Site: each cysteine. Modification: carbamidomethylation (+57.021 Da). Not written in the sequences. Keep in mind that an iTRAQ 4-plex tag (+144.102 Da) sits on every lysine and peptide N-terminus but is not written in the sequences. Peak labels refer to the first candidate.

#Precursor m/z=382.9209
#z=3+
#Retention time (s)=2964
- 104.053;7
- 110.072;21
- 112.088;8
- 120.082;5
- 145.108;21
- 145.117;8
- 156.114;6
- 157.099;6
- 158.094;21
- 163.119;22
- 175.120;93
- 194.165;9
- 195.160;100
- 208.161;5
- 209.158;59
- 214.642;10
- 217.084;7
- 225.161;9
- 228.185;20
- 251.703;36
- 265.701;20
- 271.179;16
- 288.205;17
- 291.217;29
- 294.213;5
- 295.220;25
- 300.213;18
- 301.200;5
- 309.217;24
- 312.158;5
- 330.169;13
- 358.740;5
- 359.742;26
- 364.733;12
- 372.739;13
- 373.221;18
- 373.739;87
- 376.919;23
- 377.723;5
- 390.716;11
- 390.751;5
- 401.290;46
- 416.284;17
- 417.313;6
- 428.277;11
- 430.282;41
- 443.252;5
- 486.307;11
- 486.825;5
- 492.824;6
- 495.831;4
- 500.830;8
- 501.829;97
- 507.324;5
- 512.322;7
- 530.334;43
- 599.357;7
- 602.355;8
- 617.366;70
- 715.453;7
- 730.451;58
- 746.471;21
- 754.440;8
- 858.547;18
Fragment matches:
ion	m/z
y_1	175.120
y_2	288.205
y_3	401.290
y_4	530.334
y_5	617.366
y_6	730.451
b_1	417.313
b_1^2	209.158
b_2^2	265.701
b_3^2	309.217
b_4	746.471
b_4^2	373.739
b_5^2	430.282
b_6^2	486.825
y_1-NH3	158.094
y_2-NH3	271.179
y_4-H2O	512.322
y_5-H2O	599.357
b_3-H2O^2	300.213
b_4-H2O^2	364.733
parent-H2O^3	376.919
int(SE)	217.084
int(LSE-H2O)	312.158
int(LSE)	330.169
int(LSEL)	443.252
Imm-R-NH3	112.088
whole tag	145.108
Hits:
- KLSELLR, probability 0.99
Mods: only the fixed ones
Calculated mass: 1145.7376 Da
Bonds covered: 6 of 6
Observed mass: 1145.741 Da
Order not shown by the fragments: none

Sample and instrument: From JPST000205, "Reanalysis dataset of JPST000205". The analysed material came from Homo sapiens. The sample: strain: HCT116; material: cells; health: colorectal cancer; itraq mix: metastatic clone (116, 117) vs non-metastatic parent clone (114, 115). Peptides were generated by digestion with trypsin. Measurements were performed with LTQ Orbitrap Velos as the instrument.